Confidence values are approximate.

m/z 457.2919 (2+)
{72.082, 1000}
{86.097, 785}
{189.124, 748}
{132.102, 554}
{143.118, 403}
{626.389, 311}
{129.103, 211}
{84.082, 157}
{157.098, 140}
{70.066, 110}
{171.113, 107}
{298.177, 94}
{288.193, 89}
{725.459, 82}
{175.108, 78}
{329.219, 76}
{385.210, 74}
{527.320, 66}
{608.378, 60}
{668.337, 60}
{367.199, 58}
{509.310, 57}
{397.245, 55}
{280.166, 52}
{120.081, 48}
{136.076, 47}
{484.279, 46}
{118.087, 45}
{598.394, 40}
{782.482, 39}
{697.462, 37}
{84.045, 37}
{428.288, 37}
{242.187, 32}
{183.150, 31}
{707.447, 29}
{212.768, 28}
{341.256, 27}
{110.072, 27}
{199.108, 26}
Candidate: KLSPTVVGL, probability 99%
Mods: none
Molecular formula: C42H76N10O12
Calculated mass: 912.5644 Da
Precursor mass error: +5.3 ppm
Intensity explained: 84%
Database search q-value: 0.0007
From protein: Axin-2 (AXIN2, Q9Y2T1)
Location: 242-250
Taxon: Homo sapiens
Precursor neutral mass: 912.569 Da
Fragment ions: 132.102 [y1], 189.124 [y2], 288.193 [y3], 242.187 [b2], 329.219 [b3], 527.320 [b5], 626.389 [b6], 725.459 [b7], 782.482 [b8], 171.113 [y2-H2O], 509.310 [b5-H2O], 608.378 [b6-H2O], 707.447 [b7-H2O], 598.394 [a6], 697.462 [a7], 129.103 [int(VG-CO)], 157.098 [int(VG)], 199.108 [int(PT)], 280.166 [int(LSP-H2O)], 298.177 [int(LSP)], 385.210 [int(SPTV)], 397.245 [int(PTVV)], 70.066 [imm P], 72.082 [imm V], 84.082 [imm K-NH3], 86.097 [imm L/I]

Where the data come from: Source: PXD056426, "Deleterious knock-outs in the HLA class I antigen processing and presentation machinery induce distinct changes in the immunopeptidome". The analysed material came from Homo sapiens. The sample: strain: HAP1; material: cultured cells; extract: HLA class I immunopeptides (W6/32 immunoprecipitation). Enzyme: none (no digestion step). Note that the data were acquired on Q Exactive HF with HCD fragmentation.